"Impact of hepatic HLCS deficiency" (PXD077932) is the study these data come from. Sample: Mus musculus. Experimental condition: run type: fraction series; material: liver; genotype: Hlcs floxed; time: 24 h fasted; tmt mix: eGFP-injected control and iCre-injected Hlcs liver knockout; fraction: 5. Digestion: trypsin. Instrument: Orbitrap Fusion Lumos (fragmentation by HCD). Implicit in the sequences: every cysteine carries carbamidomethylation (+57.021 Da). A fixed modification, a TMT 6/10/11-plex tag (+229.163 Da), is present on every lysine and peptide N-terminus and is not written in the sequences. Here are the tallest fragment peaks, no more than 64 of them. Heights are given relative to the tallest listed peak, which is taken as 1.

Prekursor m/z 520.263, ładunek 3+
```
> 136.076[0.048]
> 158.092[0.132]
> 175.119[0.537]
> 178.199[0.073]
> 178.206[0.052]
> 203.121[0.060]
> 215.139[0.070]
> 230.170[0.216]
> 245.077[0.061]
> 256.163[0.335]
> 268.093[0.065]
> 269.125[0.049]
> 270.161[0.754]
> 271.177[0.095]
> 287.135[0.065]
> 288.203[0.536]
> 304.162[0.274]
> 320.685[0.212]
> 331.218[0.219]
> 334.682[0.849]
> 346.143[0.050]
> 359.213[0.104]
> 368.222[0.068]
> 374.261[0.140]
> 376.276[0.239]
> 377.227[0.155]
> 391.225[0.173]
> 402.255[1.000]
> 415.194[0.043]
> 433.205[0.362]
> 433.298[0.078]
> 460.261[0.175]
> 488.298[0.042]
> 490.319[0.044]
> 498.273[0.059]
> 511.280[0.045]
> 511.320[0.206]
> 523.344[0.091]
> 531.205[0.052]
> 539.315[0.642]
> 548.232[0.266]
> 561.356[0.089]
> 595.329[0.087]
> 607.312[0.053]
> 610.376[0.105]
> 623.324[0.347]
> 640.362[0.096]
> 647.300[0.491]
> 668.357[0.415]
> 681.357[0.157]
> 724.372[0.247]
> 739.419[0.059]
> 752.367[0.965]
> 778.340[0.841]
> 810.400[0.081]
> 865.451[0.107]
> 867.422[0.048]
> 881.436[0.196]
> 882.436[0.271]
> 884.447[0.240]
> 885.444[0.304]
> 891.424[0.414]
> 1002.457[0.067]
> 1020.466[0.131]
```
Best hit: TAHEIMVDEER - confident
Formula: C62[13C]4H108N17[15N]O23S; Matched intensity: 58%; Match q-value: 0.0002; Residues whose order the peaks leave open: none
Peak annotations: y1 at 175.119, y2 at 304.162, y3 at 433.205, y4 at 548.232, y5 at 647.300, y6 at 778.340, y7 at 891.424, y8 at 1020.466, b1 at 331.218, b2 at 402.255, b3 at 539.315, b3 2+ at 270.161, b4 at 668.357, b4 2+ at 334.682, b5 2+ at 391.225, y1-NH3 at 158.092, y2-NH3 at 287.135, y3-H2O at 415.194, y4-NH3 at 531.205, y8-H2O at 1002.457, a2 at 374.261, a3 at 511.320, a4 at 640.362, internal DE at 245.077, internal MVD at 346.143, intact tag at 230.170